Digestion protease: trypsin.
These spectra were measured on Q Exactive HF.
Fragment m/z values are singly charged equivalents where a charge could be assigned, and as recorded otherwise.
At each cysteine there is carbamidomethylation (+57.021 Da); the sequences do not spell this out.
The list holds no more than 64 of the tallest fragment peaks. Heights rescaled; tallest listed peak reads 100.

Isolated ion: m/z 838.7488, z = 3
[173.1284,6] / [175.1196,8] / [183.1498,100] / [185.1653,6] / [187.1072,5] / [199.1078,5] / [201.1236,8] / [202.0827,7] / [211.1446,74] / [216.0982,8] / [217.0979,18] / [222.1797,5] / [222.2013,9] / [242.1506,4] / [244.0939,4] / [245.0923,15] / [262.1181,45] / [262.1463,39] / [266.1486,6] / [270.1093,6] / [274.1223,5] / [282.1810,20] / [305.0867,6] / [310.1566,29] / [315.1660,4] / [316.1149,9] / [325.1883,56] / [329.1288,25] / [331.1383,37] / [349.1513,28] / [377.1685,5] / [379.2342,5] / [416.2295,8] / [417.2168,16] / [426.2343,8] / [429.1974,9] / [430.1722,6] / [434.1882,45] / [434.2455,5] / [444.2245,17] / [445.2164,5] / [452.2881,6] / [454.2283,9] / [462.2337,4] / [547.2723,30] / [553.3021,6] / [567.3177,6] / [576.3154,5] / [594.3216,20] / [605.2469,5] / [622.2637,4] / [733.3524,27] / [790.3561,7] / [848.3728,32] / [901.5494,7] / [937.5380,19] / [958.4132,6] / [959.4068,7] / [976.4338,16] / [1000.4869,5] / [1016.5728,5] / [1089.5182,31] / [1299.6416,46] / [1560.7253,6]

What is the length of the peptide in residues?
Residue count: 22.

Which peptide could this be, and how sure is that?
FNSLCPAPLNTPLLQDWLGDDK
Assignment confidence: confident, 99%
Competing matches: none found

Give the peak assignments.
int SL-CO (173.1284), int PL-CO (183.1498), int TP (199.1078), int SL (201.1236), int NS (202.0827), int PL (211.1446), int NT (216.0982), int LQ (242.1506), int QD (244.0939), b2-NH3 (245.0923), b2 (262.1181), int PAP (266.1486), int LC (274.1223), int APL (282.1810), int NSL (315.1660), int PLN (325.1883), int CPA (329.1288), b3-H2O (331.1383), b3 (349.1513), y3 (377.1685), int PAPL (379.2342), int PLNT (426.2343), int QDW (430.1722), y4 (434.1882), b4-H2O (444.2245), int PLLQ (452.2881), b4 (462.2337), y5 (547.2723), int PAPLNT (594.3216), b5-NH3 (605.2469), b5 (622.2637), y6 (733.3524), b7 (790.3561), y7 (848.3728), y8-H2O (958.4132), y8-NH3 (959.4068), y8 (976.4338), b9 (1000.4869), y9 (1089.5182), y11 (1299.6416)

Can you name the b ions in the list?
b2, b3, b4, b5, b7 and b9.

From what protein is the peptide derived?
Uncharacterized protein (SMACR_05988, A0A8S8ZXA1), residues 188 to 209.

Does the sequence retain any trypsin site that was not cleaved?
No site was missed.

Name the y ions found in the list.
y3, y4, y5, y6, y7, y8, y9 and y11.